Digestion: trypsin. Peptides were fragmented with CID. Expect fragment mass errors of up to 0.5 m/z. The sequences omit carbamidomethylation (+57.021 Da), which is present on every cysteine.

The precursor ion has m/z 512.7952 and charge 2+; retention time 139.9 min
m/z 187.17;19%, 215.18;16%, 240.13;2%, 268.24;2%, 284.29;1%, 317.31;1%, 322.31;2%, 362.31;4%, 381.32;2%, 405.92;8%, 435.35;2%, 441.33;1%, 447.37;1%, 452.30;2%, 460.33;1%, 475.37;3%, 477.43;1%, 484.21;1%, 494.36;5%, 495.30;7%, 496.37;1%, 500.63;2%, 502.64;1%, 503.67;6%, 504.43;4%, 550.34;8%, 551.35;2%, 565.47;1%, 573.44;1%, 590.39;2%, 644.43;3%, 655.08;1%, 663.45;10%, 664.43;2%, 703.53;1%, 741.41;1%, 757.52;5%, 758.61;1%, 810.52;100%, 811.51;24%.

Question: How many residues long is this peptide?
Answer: Residue count: 8.

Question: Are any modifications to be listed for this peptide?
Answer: No reportable modification.

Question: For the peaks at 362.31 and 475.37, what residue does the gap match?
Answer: Observed difference: 113.06. Matching residue: leucine or isoleucine (L/I). Residue mass: 113.08.

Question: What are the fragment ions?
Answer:
322.31,y2 +FR
435.35,y3 +I
550.34,y4 +D
663.45,y5 +L
810.52,y6 +F
405.92,y6^2+
215.18,b2 +TI
362.31,b3 +F
475.37,b4 +L
187.17,a2
551.35,y4 isotope
664.43,y5 isotope
811.51,y6 isotope

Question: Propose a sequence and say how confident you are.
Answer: TIFLDIFR (0.99)